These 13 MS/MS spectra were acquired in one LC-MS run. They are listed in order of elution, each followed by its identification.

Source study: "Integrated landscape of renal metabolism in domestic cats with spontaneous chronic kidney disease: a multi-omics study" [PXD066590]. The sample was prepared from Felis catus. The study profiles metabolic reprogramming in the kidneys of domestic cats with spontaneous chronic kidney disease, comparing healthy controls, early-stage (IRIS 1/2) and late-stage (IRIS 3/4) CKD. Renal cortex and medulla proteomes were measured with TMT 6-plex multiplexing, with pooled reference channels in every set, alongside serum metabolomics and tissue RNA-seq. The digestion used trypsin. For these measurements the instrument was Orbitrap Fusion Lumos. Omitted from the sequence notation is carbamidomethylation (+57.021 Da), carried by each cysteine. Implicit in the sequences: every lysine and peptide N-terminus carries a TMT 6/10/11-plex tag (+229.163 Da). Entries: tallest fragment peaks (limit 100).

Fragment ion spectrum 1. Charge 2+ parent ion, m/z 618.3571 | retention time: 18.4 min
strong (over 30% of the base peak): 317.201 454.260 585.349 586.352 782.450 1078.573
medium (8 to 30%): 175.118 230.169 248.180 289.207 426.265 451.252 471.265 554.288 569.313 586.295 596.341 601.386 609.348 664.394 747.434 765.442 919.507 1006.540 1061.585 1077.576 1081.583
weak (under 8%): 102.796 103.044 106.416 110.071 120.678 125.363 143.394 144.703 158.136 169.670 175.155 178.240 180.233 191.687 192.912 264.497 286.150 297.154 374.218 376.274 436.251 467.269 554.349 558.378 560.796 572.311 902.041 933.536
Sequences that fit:
#1 SHPLTPAQR [very strong, 99%]
Modifications: only the fixed ones | Matched intensity: 54% | Backbone bonds with an ion: 6 of 8 | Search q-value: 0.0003 | Measured neutral mass: 1234.700 Da
Annotation: 782.450: y7+; 454.260: b2+; 317.201: b1+; 230.169: tag ion; 609.348: precursor-H2O++; 175.118: y1+; 426.265: a2+; 919.507: y8+; 765.442: b5+; 471.265: y4+; 747.434: b5-H2O+; 1061.585: b8+; 289.207: a1+; 451.252: y8-H2O++; 664.394: b4+; 572.311: y5+; 297.154: internal-PAQ; 436.251: b2-H2O+; 467.269: b7++; 110.071: immonium H; 933.536: b7+; 286.150: y2-NH3+

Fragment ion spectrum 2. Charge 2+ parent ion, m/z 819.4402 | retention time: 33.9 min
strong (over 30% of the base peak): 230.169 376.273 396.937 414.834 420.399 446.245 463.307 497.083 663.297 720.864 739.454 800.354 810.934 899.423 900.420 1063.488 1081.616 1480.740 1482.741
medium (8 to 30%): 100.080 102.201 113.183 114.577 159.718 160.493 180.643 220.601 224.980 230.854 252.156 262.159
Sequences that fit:
#1 TDGCHVYLSK [very strong, 99%]
Modifications: only the fixed ones | Matched intensity: 43% | Backbone bonds with an ion: 6 of 9 | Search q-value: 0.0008 | Measured neutral mass: 1636.866 Da
Annotation: 230.169: tag ion; 800.354: b5+; 739.454: y4+; 446.245: b2+; 463.307: y2+; 900.420: b6+ 13C; 899.423: b6+; 376.273: y1+; 663.297: b4+

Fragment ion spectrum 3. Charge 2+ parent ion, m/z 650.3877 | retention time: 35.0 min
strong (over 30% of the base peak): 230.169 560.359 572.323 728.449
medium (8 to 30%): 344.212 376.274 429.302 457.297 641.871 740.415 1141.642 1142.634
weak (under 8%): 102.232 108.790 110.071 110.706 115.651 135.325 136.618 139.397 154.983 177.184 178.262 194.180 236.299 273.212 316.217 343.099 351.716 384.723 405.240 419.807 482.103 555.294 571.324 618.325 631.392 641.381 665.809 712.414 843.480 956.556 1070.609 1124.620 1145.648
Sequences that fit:
#1 NLDPAPSK [very strong, 99%]
Modifications: only the fixed ones | Matched intensity: 80% | Backbone bonds with an ion: 6 of 7 | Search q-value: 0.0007 | Measured neutral mass: 1298.761 Da
Annotation: 572.323: b3+; 728.449: y5+; 560.359: y3+; 230.169: tag ion; 344.212: b1+; 740.415: b5+; 429.302: a2+; 376.274: y1+; 457.297: b2+; 641.871: precursor-NH3++; 956.556: y7+; 555.294: b3-NH3+; 631.392: y4+; 843.480: y6+; 316.217: a1+; 712.414: a5+; 641.381: precursor-H2O++

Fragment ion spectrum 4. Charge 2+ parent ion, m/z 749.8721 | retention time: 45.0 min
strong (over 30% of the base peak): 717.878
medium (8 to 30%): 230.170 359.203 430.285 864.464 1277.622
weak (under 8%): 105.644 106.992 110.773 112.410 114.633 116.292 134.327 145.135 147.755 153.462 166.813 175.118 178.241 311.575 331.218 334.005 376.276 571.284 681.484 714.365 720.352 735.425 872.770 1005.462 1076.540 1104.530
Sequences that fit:
#1 TVFGTEPDM(ox)TR [strong, 90%]
Modifications: oxidation on M9 | Matched intensity: 68% | Backbone bonds with an ion: 6 of 10 | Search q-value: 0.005 | Measured neutral mass: 1497.730 Da
Annotation: 717.878: precursor-CH4SO++; 230.170: tag ion; 359.203: y3-CH4SO+; 430.285: b2+; 864.464: b6+; 1076.540: b8+; 1005.462: y9-CH4SO+; 175.118: y1+; 1104.530: y10-CH4SO+; 571.284: y5-CH4SO+; 735.425: b5+; 331.218: b1+

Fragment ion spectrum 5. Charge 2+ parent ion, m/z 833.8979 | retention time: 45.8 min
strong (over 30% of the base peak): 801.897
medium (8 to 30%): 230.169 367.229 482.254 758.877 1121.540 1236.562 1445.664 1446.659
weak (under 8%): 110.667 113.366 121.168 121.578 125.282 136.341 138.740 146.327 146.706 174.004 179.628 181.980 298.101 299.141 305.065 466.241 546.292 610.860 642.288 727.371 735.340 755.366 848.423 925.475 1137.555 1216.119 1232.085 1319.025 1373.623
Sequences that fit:
#1 HDCLLGM(ox)EFSGR [strong, 90%]
Modifications: oxidation on M7 | Matched intensity: 64% | Backbone bonds with an ion: 6 of 11 | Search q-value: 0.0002 | Measured neutral mass: 1665.781 Da
Annotation: 801.897: precursor-CH4SO++; 230.169: tag ion; 482.254: b2+; 1121.540: y10-CH4SO+; 1236.562: y11-CH4SO+; 367.229: b1+; 642.288: b3+; 466.241: y4+; 755.366: b4+; 727.371: a4+; 1137.555: b8-CH4SO+; 848.423: y8-CH4SO+; 735.340: y7-CH4SO+; 925.475: b6+

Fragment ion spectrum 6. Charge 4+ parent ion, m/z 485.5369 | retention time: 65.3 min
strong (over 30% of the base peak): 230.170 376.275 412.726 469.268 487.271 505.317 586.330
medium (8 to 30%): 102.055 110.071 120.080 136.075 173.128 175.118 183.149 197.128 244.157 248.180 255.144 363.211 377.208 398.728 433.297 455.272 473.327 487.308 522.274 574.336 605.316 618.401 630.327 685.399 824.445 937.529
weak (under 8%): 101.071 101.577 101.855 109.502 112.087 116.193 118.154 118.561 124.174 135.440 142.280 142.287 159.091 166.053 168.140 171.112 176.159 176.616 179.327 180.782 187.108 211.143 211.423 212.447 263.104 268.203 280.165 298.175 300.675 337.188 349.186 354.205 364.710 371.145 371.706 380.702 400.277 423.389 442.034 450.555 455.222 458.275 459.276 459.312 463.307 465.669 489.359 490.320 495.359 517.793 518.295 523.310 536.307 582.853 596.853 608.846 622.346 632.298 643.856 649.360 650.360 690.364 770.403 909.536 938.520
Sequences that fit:
#1 ESLGHALPLSSLEK [very strong, 99%]
Modifications: only the fixed ones | Matched intensity: 50% | Backbone bonds with an ion: 8 of 13 | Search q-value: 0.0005 | Measured neutral mass: 1938.118 Da
Annotation: 376.275: y1+; 505.317: y2+; 469.268: b7++; 412.726: b6++; 230.170: tag ion; 937.529: b7+; 110.071: immonium H; 824.445: b6+; 377.208: b5++; 487.308: y2-H2O+; 183.149: internal-LP-CO; 618.401: y3+; 574.336: b9++; 102.055: immonium E; 244.157: y2-H2O++; 608.846: b10-H2O++; 518.295: b8++ 13C; 280.165: internal-PLS-H2O; 517.793: b8++; 298.175: internal-PLS; 211.143: internal-LP; 909.536: a7+; 171.112: internal-LG

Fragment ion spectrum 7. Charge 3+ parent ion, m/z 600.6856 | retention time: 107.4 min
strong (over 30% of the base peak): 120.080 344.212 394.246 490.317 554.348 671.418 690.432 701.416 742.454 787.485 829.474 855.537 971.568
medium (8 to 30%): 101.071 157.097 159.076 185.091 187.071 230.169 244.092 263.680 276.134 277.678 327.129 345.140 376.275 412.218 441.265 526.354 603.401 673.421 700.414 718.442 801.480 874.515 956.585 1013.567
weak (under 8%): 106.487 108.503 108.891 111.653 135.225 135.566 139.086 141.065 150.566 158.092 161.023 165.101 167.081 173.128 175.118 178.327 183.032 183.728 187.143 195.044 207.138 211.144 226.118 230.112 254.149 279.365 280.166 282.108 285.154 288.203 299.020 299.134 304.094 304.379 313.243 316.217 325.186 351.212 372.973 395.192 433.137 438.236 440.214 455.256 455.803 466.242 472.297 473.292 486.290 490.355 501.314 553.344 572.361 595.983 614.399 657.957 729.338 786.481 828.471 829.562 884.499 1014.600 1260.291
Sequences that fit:
#1 NPLFQPSPSLNK [very strong, 99%]
Modifications: only the fixed ones | Matched intensity: 62% | Backbone bonds with an ion: 11 of 11 | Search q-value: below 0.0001 | Measured neutral mass: 1799.035 Da
Annotation: 787.485: y5+; 554.348: b3+; 829.474: b5+; 701.416: b4+; 344.212: b1+; 490.317: y2+; 394.246: y5++; 690.432: y4+; 120.080: immonium F; 971.568: y7+; 230.169: tag ion; 603.401: y3+; 376.275: y1+; 185.091: internal-PS; 526.354: a3+; 157.097: internal-PS-CO; 673.421: a4+; 801.480: a5+; 101.071: immonium Q; 1013.567: b7+; 874.515: y6+; 412.218: internal-PSLN; 441.265: b2+; 276.134: internal-FQ; 167.081: internal-PS-H2O; 473.292: y2-NH3+; 486.290: y7++; 316.217: a1+; 226.118: internal-QP; 211.144: internal-PL

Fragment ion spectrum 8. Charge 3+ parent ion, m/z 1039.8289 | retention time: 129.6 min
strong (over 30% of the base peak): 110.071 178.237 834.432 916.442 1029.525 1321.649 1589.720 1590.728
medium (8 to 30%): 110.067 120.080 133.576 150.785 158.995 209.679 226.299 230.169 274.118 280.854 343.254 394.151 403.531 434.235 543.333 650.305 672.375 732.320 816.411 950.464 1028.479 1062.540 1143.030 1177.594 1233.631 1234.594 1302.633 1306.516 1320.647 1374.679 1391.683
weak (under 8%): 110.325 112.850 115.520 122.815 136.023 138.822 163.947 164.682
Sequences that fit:
#1 LAEEEDLFGSAHPEEGDLDLASESTAR [very strong, 99%]
Modifications: only the fixed ones | Matched intensity: 71% | Backbone bonds with an ion: 14 of 26 | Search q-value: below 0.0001 | Measured neutral mass: 3116.465 Da
Annotation: 110.071: immonium H; 916.442: b6+; 1590.728: y15+ 13C; 1029.525: b7+; 1589.720: y15+; 834.432: y8+; 1321.649: b10+ 13C; 1320.647: b10+; 120.080: immonium F; 1391.683: b11+; 543.333: b3+; 230.169: tag ion; 1062.540: y10+; 1233.631: b9+; 650.305: y6+; 434.235: y4+; 1234.594: y12+; 672.375: b4+; 343.254: b1+; 1302.633: b10-H2O+; 1028.479: b17++; 816.411: y8-H2O+

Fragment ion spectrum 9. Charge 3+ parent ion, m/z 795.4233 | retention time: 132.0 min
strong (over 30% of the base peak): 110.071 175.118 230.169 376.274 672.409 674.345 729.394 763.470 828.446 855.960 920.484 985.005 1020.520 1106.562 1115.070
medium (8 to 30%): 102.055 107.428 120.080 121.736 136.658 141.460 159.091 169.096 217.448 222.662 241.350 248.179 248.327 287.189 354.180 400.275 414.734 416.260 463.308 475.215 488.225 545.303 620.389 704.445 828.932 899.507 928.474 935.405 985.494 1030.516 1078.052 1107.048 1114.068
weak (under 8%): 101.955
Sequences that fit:
#1 GLEAEVAGLREQLDEEAVAR [very strong, 99%]
Modifications: only the fixed ones | Matched intensity: 51% | Backbone bonds with an ion: 11 of 19 | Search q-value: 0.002 | Measured neutral mass: 2383.248 Da
Annotation: 985.005: b16++; 855.960: b14++; 230.169: tag ion; 1020.520: b17++; 674.345: y6+; 729.394: b5+; 175.118: y1+; 920.484: b15++; 828.446: y15++; 416.260: y4+; 545.303: y5+; 1030.516: y9+; 928.474: y17++; 899.507: b7+; 400.275: b2+; 287.189: b1+; 102.055: immonium E

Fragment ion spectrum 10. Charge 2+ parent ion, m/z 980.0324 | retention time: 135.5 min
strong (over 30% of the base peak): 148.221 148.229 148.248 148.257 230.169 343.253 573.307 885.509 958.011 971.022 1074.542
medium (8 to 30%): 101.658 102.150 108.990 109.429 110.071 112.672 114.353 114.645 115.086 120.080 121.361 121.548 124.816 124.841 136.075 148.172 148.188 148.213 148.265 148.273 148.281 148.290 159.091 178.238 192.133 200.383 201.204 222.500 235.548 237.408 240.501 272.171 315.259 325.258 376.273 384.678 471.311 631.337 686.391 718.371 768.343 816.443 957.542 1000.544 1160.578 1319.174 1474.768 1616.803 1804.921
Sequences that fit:
#1 IQCSLQDIGSALATPR [strong, 90%]
Modifications: only the fixed ones | Matched intensity: 33% | Backbone bonds with an ion: 7 of 15 | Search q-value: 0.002 | Measured neutral mass: 1958.050 Da
Annotation: 230.169: tag ion; 1074.542: b7+; 885.509: y9+; 343.253: b1+; 971.022: precursor-H2O++; 315.259: a1+; 471.311: b2+; 272.171: y2+; 718.371: b4+; 1000.544: y10+; 1616.803: y15+; 631.337: b3+

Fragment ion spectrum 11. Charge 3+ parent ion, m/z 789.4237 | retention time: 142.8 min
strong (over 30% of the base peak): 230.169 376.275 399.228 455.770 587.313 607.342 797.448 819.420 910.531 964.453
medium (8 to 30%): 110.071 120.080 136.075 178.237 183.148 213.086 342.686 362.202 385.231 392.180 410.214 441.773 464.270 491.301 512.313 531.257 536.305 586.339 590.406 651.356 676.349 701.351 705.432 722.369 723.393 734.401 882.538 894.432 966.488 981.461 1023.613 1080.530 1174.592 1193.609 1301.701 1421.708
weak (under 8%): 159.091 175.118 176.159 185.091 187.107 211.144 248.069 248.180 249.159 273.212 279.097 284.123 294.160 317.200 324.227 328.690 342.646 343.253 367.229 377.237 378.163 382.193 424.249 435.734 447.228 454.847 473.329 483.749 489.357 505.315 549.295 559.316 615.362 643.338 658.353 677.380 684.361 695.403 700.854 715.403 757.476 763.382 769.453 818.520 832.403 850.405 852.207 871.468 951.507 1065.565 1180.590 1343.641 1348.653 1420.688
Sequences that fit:
#1 HGYPLIIYDVFPDACK [very strong, 99%]
Modifications: only the fixed ones | Matched intensity: 64% | Backbone bonds with an ion: 15 of 15 | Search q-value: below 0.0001 | Measured neutral mass: 2365.249 Da
Annotation: 819.420: y5+; 797.448: b5+; 587.313: b3+; 910.531: b6+; 399.228: b5++; 376.275: y1+; 230.169: tag ion; 607.342: y3+; 455.770: b6++; 966.488: y6+; 722.369: y4+; 410.214: y5++; 342.686: b4++; 120.080: immonium F; 536.305: y2+; 1023.613: b7+; 651.356: b9++; 1301.701: b9+; 136.075: immonium Y; 110.071: immonium H; 183.148: internal-PL-CO; 392.180: internal-IYD; 213.086: internal-PD; 882.538: a6+; 512.313: b7++; 769.453: a5+; 424.249: b2+; 367.229: b1+; 1065.565: y7+; 1180.590: y8+; 211.144: internal-PL; 324.227: internal-PLI; 559.316: a3+; 715.403: internal-PLIIYD; 483.749: y6++; 185.091: internal-PD-CO; 1343.641: y9+; 279.097: internal-YD; 284.123: internal-PDA; 684.361: b4+; 378.163: internal-YDV; 294.160: b3++
Probably mixed in: LNEHFLNTSDFLDTIK (3+, m/z 789.10): 489.357: y2+; 586.339: b3+; 590.406: y3+; 705.432: y4+; 723.393: b4+; 818.520: y5+

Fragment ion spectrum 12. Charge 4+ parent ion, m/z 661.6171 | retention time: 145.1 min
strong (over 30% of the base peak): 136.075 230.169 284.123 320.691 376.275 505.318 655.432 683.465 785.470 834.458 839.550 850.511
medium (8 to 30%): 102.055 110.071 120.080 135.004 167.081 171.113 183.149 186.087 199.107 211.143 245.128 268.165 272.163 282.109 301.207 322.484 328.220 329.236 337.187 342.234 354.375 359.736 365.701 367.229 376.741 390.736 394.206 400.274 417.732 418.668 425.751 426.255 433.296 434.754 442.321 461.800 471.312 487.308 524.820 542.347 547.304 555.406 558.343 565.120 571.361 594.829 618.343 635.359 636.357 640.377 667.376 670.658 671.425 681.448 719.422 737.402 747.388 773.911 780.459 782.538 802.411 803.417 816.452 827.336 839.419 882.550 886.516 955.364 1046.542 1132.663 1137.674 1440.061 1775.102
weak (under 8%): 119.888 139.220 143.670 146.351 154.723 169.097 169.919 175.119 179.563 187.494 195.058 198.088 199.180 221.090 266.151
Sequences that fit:
#1 AVASLNTPFIPADPSVPTMEK [very strong, 99%]
Modifications: only the fixed ones | Matched intensity: 31% | Backbone bonds with an ion: 12 of 20 | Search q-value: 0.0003 | Measured neutral mass: 2642.439 Da
Annotation: 834.458: y5+; 376.275: y1+; 230.169: tag ion; 505.318: y2+; 785.470: b6+; 284.123: internal-PAD; 737.402: y4+; 120.080: immonium F; 886.516: b7+; 636.357: y3+; 671.425: b5+; 558.343: b4+; 417.732: y5++; 816.452: y5-H2O+; 618.343: y3-H2O+; 471.312: b3+; 487.308: y2-H2O+; 400.274: b2+; 301.207: b1+; 102.055: immonium E

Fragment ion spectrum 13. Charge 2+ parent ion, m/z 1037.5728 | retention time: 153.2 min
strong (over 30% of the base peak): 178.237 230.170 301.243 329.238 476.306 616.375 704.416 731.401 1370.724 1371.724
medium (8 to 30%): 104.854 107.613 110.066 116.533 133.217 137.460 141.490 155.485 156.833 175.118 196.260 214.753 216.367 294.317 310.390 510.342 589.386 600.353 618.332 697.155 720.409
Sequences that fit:
#1 VFLDPNILSDDGTVALR [strong, 90%]
Modifications: only the fixed ones | Matched intensity: 52% | Backbone bonds with an ion: 7 of 16 | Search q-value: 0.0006 | Measured neutral mass: 2073.131 Da
Annotation: 704.416: b4+; 230.170: tag ion; 329.238: b1+; 301.243: a1+; 616.375: y6+; 476.306: b2+; 731.401: y7+; 1370.724: y13+; 175.118: y1+; 589.386: b3+